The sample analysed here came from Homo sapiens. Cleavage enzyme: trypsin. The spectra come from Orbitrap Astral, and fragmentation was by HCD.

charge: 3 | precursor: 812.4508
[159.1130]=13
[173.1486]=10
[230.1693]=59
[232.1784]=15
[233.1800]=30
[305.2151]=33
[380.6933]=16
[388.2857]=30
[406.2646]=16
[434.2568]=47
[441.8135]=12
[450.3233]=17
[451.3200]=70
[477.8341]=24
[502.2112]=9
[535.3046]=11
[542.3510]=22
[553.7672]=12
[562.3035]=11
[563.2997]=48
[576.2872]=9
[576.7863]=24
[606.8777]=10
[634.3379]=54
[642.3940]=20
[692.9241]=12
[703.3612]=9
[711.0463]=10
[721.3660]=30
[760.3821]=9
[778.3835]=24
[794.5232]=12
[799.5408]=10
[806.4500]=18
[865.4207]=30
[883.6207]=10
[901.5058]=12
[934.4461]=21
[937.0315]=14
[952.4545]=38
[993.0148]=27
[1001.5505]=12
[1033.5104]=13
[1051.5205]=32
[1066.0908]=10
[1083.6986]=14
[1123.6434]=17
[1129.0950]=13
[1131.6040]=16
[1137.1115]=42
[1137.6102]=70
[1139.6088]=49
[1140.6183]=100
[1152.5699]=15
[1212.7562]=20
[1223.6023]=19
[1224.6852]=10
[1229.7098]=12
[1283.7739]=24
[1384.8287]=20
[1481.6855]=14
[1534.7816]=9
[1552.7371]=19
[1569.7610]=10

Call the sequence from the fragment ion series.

Precursor: m/z 812.4508; charge: 3+; neutral mass: 2434.331 Da.

Here is the y series, read from the C-terminus and starting from water plus a proton (19.018):
y1 451.3200: +432.3022 = K(+304.21)
y2 883.6207: +432.3007 = K(+304.21)
y4 1083.6986: +200.0779 = possibly A + E (order not shown)
y5 1212.7562: +129.0576 = E
y6 1283.7739: +71.0177 = A
y7 1384.8287: +101.0548 = T
Remaining mass between the last y ion and MH+: 1050.51 = a gap, left open

The b ions, taken from the N-terminus, build up from a proton (1.007):
b1 434.2568: +433.2495 = E with the terminal +304.21
b2 563.2997: +129.0429 = E
b3 634.3379: +71.0382 = A
b4 721.3660: +87.0281 = S
b5 778.3835: +57.0175 = G
b6 865.4207: +87.0372 = S
b7 952.4545: +87.0338 = S
b8 1051.5205: +99.0660 = V
b9 1152.5699: +101.0494 = T
b10 1223.6023: +71.0324 = A
b12 1481.6855: +258.0832 = maybe E + E
b13 1552.7371: +71.0516 = A
Going from the last b ion to the whole peptide (MH+ minus water): 864.59 = maybe K(+304.21) + K(+304.21)

Given the precursor mass, the b ion at 1481.6855 and the y ion at 1083.6986 break bonds that are 129.04 apart: E

Match = [+304.2071]-EEASGSSVTAEEAK[+304.2071]K[+304.2071], mass (calc.) = 2434.337 Da.

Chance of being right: 99%
Assigned peaks:
- 451.3200: y1
- 883.6207: y2
- 477.8341: y3++
- 1083.6986: y4
- 542.3510: y4++
- 1212.7562: y5
- 606.8777: y5++
- 1283.7739: y6
- 642.3940: y6++
- 1384.8287: y7
- 692.9241: y7++
- 901.5058: y12++
- 937.0315: y13++
- 1001.5505: y14++
- 434.2568: b1
- 563.2997: b2
- 634.3379: b3
- 721.3660: b4
- 778.3835: b5
- 865.4207: b6
- 952.4545: b7
- 1051.5205: b8
- 1152.5699: b9
- 1223.6023: b10
- 1481.6855: b12
- 1552.7371: b13
- 993.0148: b14++
- 703.3612: b4-H2O
- 760.3821: b5-H2O
- 934.4461: b7-H2O
- 1033.5104: b8-H2O
- 406.2646: a1
- 535.3046: a2
- 806.4500: precursor-H2O+++
- 305.2151: cleaved tag